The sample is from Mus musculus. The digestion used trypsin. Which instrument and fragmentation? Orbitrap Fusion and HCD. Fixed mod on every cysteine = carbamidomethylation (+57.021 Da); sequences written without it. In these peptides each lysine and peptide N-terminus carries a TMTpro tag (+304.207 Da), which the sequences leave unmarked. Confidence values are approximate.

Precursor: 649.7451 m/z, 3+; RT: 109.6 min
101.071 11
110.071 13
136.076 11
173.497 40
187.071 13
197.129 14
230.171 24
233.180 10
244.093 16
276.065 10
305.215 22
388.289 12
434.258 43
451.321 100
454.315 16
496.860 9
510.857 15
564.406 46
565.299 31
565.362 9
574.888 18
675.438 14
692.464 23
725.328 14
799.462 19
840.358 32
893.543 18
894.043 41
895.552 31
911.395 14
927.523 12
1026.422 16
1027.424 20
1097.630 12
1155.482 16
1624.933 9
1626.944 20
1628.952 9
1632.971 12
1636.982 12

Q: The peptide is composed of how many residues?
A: 9 residues.

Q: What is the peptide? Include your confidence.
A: KLGIQSFNK (prob. 0.99)

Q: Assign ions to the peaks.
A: 451.321 y1 +K; 565.362 y2 +N; 799.462 y4 +SF; 927.523 y5 +Q; 1097.630 y7 +GI; 454.315 b3²⁺ +KLG; 510.857 b4²⁺ +I; 574.888 b5²⁺ +Q; 101.071 imm. Q; 305.215 tag ion
Likely interfering peptide: EMCDADQVQLK (3+), giving 564.406 y2; 565.299 b2; 692.464 y3; 725.328 b3; 840.358 b4; 911.395 b5; 1026.422 b6